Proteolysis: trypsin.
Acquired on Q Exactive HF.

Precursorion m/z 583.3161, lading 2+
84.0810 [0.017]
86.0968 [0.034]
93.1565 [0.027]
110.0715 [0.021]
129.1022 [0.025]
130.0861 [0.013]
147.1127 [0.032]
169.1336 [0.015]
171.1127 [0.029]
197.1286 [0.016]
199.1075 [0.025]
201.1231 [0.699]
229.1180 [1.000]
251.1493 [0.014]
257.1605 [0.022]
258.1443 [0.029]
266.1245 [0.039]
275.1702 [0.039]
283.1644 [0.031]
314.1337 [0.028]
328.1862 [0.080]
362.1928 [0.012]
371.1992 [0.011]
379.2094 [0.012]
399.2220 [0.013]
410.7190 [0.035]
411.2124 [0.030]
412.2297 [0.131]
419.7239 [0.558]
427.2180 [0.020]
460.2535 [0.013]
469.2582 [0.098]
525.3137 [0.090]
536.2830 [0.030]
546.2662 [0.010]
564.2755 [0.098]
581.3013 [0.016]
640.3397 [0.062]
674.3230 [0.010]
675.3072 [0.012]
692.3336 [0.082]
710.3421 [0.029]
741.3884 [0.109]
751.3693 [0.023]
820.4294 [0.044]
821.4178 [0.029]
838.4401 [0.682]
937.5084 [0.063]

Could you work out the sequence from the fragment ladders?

The precursor has m/z 583.3161 and charge 2+, which gives a neutral mass of 1164.618 Da.

y ladder as read from the C-terminus, with water plus a proton (19.018) as the base:
y1 147.1127: +128.0949 = K
y2 275.1702: +128.0575 = Q
y3 412.2297: +137.0595 = H
y4 525.3137: +113.0840 = L/I
y5 640.3397: +115.0260 = D
y6 741.3884: +101.0487 = T
y7 838.4401: +97.0517 = P
y8 937.5084: +99.0683 = V
Last y ion to MH+: 228.12 = maybe D + L/I, or E + V; order not shown

b-ion series, N-terminus onward, starting at 1.007 (a proton):
b2 229.1180: +228.1107 = maybe D + L/I, or E + V, or M + P; order not shown
b3 328.1862: +99.0682 = V

That gives [228.1107 Da]VPTDLHQK; these steps do not settle the rest. Leu and Ile weigh the same, so both are written L.

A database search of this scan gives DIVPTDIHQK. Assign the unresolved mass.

DI weighs 228.111, for the gap of 228.1107.
Total: 1164.614 Da calculated, 1164.618 Da from the precursor.

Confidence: near certain, 99%
Annotated peaks:
229.1180 → b(2)
201.1231 → a(2)
838.4401 → y(7)
419.7239 → y(7)^2
412.2297 → y(3)
741.3884 → y(6)
469.2582 → y(8)^2
564.2755 → PTDIH internal
525.3137 → y(4)
692.3336 → PTDIHQ internal
328.1862 → b(3)
937.5084 → y(8)
640.3397 → y(5)
820.4294 → y(7)-18
266.1245 → HQ internal
275.1702 → y(2)
410.7190 → y(7)-18^2
86.0968 → Imm-L/I
147.1127 → y(1)
411.2124 → y(7)-17^2
171.1127 → PT-28 internal
258.1443 → y(2)-17
821.4178 → y(7)-17
314.1337 → PTD internal
129.1022 → y(1)-18
199.1075 → PT internal
257.1605 → y(2)-18
110.0715 → Imm-H
427.2180 → PTDI internal
84.0810 → Imm-K-17
197.1286 → VP internal
169.1336 → VP-28 internal
251.1493 → IH internal
130.0861 → y(1)-17
460.2535 → y(8)-18^2
379.2094 → IHQ internal
362.1928 → y(6)-18^2
371.1992 → y(6)^2